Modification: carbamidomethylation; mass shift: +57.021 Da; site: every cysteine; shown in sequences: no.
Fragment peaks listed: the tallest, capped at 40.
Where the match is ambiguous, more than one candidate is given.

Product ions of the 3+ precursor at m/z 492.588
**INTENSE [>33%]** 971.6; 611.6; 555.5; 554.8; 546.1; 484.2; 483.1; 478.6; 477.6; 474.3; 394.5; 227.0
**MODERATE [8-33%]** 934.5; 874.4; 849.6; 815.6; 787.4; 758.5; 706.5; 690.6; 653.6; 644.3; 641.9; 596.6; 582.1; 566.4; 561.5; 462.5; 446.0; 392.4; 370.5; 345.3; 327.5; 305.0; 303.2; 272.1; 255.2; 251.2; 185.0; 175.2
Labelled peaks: 175.2 = y1 | 303.2 = y2 | 561.5 = y4 | 787.4 = y6 | 394.5 = y6++ | 874.4 = y7 | 971.6 = y8 | 554.8 = y9++ | 370.5 = y9+++ | 611.6 = y10++ | 446.0 = y11+++ | 255.2 = b2 | 345.3 = b6++ | 227.0 = a2
Sequence: [Delta:H(2)C(2)]-DLLHPSPEEEKR
Probability correct: 85%
Next best: anything else [15%]
Bond coverage: 9 of 11; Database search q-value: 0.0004; Source protein: Small ribosomal subunit protein eS27 (RPS27, P42677); Location: 6-17; Protein's organism: Homo sapiens; Order not fixed by the main ion series: P7-E8

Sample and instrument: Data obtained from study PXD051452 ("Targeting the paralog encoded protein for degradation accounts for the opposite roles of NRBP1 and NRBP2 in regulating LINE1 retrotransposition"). Organism of origin: Homo sapiens. Recorded for this sample: strain: MCF-7; material: cells; extract: immunoprecipitate, in-gel trypsin digest. The peptides result from digestion with trypsin. Low-resolution MS/MS; allow 0.5 m/z on fragment masses.